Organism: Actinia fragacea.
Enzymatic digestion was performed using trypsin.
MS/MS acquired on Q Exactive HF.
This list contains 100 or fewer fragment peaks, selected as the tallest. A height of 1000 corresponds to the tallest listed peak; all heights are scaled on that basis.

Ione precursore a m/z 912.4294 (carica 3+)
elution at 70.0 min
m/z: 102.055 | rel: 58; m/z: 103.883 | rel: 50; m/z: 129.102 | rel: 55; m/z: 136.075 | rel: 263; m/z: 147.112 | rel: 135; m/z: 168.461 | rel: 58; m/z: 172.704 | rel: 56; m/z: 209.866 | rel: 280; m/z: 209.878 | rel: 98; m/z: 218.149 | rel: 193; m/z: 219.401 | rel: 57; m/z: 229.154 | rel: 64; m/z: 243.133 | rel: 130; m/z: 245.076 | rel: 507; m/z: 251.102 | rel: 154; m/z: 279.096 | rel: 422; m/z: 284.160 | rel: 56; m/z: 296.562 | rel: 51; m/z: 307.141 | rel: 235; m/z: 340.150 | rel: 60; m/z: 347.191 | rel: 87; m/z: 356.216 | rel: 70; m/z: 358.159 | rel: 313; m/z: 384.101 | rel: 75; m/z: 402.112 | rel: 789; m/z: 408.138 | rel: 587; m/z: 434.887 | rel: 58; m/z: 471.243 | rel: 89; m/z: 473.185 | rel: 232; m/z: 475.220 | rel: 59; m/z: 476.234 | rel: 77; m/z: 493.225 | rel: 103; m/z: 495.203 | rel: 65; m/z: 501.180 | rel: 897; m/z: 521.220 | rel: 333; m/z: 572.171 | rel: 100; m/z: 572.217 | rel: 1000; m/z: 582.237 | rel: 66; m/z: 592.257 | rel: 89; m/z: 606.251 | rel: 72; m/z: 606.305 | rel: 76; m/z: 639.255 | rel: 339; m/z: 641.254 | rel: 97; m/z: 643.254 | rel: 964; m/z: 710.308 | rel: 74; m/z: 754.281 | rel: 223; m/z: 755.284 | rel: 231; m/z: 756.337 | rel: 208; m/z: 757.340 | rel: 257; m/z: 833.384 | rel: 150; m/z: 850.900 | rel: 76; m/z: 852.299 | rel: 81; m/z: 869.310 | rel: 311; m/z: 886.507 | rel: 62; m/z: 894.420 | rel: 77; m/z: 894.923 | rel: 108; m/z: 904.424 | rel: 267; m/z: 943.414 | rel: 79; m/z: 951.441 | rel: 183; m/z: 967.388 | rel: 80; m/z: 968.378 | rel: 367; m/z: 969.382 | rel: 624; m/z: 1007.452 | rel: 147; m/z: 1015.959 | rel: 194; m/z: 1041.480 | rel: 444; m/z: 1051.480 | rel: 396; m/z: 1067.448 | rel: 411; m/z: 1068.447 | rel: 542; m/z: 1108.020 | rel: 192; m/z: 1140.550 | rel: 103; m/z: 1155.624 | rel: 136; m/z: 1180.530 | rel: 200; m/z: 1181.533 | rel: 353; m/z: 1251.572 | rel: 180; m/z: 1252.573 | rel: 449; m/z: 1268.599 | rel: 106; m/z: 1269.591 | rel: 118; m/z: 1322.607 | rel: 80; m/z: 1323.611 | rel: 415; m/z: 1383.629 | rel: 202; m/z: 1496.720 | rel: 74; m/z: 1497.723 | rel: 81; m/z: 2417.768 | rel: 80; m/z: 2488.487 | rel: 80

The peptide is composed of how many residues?
The peptide is 24 residues long.

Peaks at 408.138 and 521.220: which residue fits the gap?
Between the peaks lies a gap of 113.082, matching leucine or isoleucine (L/I), for which the residue mass is 113.084.

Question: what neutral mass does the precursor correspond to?
In daltons, 2734.266, from (m/z − 1.00728) × 3.

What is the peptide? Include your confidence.
YDELLAENSGFLDQVHALEDEEAK (99%)

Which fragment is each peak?
y1 147.112
y2 218.149
y3 347.191
y4 476.234
y7 833.384
y8 904.424
y9 1041.480
y10 1140.550
y11 1268.599
y12 1383.629
y13 1496.720
y15²⁺ 850.900
y16²⁺ 894.420
y17²⁺ 951.441
y18²⁺ 1015.959
y19²⁺ 1051.480
y20²⁺ 1108.020
b2 279.096
b3 408.138
b4 521.220
y1-H2O 129.102
y11-NH3 1251.572
y18-NH3²⁺ 1007.452
a2 251.102
a4 493.225
int. DEL-H2O 340.150
int. ELL 356.216
int. DEL 358.159
int. DELL 471.243
immonium E 102.055
immonium Y 136.075
y16²⁺ iso1 894.923
y11 iso1 1269.591
y13 iso1 1497.723

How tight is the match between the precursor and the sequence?
Compared with the calculated m/z (912.4276), the error amounts to +2.0 ppm.

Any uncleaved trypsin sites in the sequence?
No site was missed.

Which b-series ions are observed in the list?
b2, b3 and b4.

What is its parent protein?
Myosin-9-like (LOC116295300, A0A6P8I228, Actinia tenebrosa), residues 380 to 403.